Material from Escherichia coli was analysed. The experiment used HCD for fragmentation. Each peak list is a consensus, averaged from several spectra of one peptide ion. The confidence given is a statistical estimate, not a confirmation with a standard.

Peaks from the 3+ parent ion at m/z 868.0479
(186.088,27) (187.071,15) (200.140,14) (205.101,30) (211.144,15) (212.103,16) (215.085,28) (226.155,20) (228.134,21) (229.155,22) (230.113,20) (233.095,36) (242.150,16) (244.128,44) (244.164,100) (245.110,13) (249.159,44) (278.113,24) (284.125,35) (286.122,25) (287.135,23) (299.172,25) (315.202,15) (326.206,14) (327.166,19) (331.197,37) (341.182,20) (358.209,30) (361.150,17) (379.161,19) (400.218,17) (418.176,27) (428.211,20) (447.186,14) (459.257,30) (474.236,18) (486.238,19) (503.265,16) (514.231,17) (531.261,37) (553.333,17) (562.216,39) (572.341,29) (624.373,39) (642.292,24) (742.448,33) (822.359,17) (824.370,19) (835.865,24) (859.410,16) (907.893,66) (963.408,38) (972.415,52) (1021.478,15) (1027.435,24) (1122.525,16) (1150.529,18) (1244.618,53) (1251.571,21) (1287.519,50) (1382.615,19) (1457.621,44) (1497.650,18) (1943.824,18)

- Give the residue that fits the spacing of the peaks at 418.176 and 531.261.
  The match is leucine or isoleucine (L/I): gap 113.085, residue mass 113.084.

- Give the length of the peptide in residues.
  It has 21 residues.

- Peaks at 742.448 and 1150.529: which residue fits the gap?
  The separation is 408.081, consistent with cysteine (C) with glutathionylation at residue mass 408.077.

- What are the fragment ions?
  244.16 (y2 +PK) | 358.21 (y3 +N) | 459.26 (y4 +T) | 572.34 (y5 +L) | 742.45 (y7 +GL) | 1150.53 (y8 +C[Glutathione]) | 1251.57 (y9 +T) | 1382.62 (y10 +M) | 1497.65 (y11 +D) | 1943.82 (y15) | 972.42 (y15++) | 824.37 (y20+++) | 233.10 (b2 +MT) | 418.18 (b4 +AN) | 531.26 (b5 +L) | 226.16 (y2-H2O) | 341.18 (y3-NH3) | 963.41 (y15-H2O++) | 1027.44 (y16-H2O++) | 215.09 (b2-H2O) | 286.12 (b3-H2O) | 514.23 (b5-NH3) | 642.29 (b6-NH3) | 205.10 (a2) | 503.27 (a5) | 186.09 (int(AN)) | 187.07 (int(GE)) | 200.14 (int(NL-CO)) | 212.10 (int(NP)) | 228.13 (int(NL)) | 242.15 (int(LQ)) | 284.13 (int(PGE)) | 287.14 (int(TAN)) | 299.17 (int(ANL)) | 400.22 (int(TANL)) | 447.19 (int(PGEY)) | 562.22 (int(PGEYD))

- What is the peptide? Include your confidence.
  {"MTANLQPGEYDMTC[Glutathione]GLLTNPK": "firm"}